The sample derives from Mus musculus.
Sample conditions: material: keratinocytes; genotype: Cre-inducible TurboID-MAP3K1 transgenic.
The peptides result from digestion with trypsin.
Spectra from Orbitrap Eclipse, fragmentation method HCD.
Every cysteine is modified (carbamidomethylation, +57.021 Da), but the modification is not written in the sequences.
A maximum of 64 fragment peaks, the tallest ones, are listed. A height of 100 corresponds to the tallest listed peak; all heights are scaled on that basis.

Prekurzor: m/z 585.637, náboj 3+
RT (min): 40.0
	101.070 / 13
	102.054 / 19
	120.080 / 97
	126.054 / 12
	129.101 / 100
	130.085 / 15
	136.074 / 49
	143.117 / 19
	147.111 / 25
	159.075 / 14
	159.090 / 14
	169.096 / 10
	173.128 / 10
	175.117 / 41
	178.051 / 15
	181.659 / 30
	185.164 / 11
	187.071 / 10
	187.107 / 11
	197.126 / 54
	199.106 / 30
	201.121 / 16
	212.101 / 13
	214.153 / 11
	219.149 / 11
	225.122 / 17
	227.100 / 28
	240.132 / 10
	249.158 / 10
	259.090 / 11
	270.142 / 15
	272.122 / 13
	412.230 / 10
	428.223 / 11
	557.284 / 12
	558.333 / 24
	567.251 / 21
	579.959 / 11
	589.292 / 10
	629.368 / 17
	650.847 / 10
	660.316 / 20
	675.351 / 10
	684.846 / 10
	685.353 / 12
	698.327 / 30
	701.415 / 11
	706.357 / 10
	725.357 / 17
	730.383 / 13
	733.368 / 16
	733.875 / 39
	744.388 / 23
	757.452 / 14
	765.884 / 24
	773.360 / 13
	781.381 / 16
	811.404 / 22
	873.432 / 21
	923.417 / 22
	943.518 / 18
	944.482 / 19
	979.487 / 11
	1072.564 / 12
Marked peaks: y1-H2O 129.101 | a2 197.126 | b6 698.327 | y1 147.111 | y4 558.333 | y13++ 765.884 | y6 744.388 | b7 811.404 | y7 873.432 | E immonium 102.054 | y8 944.482 | y5 629.368 | b2 225.122 | y1-NH3 130.085 | W immonium 159.090 | b1 126.054 | precursor-NH3+++ 579.959 | y7-H2O++ 428.223 | y11++ 650.847 | y12-H2O++ 706.357 | int(PWK) 412.230
Best match: (fo)-PVTEKDLAEDAPWKK
Estimated probability: 0.80
Not ruled out: anything else, 0.20